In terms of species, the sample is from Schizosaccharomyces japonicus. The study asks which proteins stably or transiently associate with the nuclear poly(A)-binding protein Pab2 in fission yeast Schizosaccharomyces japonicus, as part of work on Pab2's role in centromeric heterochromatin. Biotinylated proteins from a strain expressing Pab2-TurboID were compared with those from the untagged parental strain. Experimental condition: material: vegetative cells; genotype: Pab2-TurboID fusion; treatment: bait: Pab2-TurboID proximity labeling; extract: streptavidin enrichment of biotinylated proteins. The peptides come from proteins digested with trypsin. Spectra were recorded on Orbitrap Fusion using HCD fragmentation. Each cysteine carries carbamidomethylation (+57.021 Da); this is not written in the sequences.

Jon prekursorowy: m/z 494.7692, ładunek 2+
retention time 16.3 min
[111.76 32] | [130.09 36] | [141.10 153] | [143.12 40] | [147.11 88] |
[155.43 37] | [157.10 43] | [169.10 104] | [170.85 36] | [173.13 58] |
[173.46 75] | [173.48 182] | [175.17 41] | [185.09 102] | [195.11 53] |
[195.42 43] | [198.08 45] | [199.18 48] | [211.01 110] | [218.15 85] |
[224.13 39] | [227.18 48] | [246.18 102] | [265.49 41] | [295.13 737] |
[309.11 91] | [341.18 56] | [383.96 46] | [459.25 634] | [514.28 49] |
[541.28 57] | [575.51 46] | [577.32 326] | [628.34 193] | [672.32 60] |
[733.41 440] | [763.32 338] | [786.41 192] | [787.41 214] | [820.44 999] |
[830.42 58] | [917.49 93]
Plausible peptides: {"APSGVTTEVK": 0.99}
Elemental formula: C42H73N11O16
Calculated mass: 987.5237 Da
Matched intensity: 51%
Cleavages seen: 6 of 9
Measured neutral mass: 987.524 Da
Residues the ladder does not order: G4-V5, T6-E8
Peak annotations:
[111.76 32] <?> | [130.09 36] <y1-17> | [141.10 153] <a2> | [143.12 40] <?> | [147.11 88] <y1> |
[155.43 37] <?> | [157.10 43] <internal-GV> | [169.10 104] <b2> | [170.85 36] <?> | [173.13 58] <?> |
[173.46 75] <?> | [173.48 182] <?> | [175.17 41] <?> | [185.09 102] <internal-PS> | [195.11 53] <?> |
[195.42 43] <?> | [198.08 45] <?> | [199.18 48] <?> | [211.01 110] <?> | [218.15 85] <?> |
[224.13 39] <?> | [227.18 48] <?> | [246.18 102] <y2> | [265.49 41] <?> | [295.13 737] <?> |
[309.11 91] <?> | [341.18 56] <internal-PSGV> | [383.96 46] <?> | [459.25 634] <y9^2+> | [514.28 49] <?> |
[541.28 57] <?> | [575.51 46] <?> | [577.32 326] <y5> | [628.34 193] <?> | [672.32 60] <?> |
[733.41 440] <y7> | [763.32 338] <?> | [786.41 192] <?> | [787.41 214] <?> | [820.44 999] <y8> |
[830.42 58] <?> | [917.49 93] <y9>